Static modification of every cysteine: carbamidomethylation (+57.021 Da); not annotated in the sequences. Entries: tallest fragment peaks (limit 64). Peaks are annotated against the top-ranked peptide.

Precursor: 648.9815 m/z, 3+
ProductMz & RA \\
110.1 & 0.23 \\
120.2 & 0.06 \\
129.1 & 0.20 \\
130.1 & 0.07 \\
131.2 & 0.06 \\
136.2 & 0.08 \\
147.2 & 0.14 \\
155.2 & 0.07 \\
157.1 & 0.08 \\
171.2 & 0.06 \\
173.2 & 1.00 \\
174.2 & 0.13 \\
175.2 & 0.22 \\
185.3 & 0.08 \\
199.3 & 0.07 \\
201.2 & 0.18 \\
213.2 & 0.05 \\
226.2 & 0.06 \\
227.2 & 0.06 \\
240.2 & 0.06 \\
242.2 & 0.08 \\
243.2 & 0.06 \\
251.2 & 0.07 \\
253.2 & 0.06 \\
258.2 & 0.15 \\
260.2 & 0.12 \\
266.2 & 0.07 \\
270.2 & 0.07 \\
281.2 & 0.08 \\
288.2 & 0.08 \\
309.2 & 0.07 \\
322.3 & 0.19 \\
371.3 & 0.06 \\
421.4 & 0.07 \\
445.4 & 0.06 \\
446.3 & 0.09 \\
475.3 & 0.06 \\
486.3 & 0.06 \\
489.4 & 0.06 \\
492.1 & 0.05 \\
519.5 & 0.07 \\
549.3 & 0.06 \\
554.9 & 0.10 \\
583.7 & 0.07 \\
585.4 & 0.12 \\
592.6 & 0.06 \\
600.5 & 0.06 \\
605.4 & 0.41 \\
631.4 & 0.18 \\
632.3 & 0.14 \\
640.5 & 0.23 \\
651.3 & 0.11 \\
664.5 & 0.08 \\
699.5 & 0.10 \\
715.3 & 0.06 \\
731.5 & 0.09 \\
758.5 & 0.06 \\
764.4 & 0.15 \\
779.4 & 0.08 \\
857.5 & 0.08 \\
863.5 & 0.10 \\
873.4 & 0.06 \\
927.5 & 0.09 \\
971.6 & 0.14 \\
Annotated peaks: 147.2 [y1 +K], 260.2 [y2 +I], 446.3 [y4 +GE], 664.5 [y6 +AM(ox)], 779.4 [y7 +D], 201.2 [b2 +SI], 258.2 [b3 +G], 129.1 [y1-H2O], 242.2 [y2-H2O], 863.5 [y8-NH3], 240.2 [b3-H2O], 173.2 [a2], 731.5 [y13^2+ or b7-H2O], 110.1 [imm H]
Best match: SIGLIHQDNSTDAM(ox)GEIK [0.99]
Molecular formula: C80H133N23O31S | Calculated mass: 1943.9259 Da | Error: -1.6 ppm | Share of listed intensity explained: 36% | Backbone bonds with an ion: 7 of 17 | Observed mass: 1943.923 Da | Residues the ladder does not order: S1-I2, L4-T11, A13-M14, G15-E16

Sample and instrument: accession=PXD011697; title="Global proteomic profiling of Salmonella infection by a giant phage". Conditions of this sample: organism: Salmonella enterica serovar Typhimurium; material: cells; medium: M9CA medium with glucose. Enzyme used for proteolysis: trypsin. Source instrument: Orbitrap Fusion Lumos. Fragment tolerance: 0.5 m/z.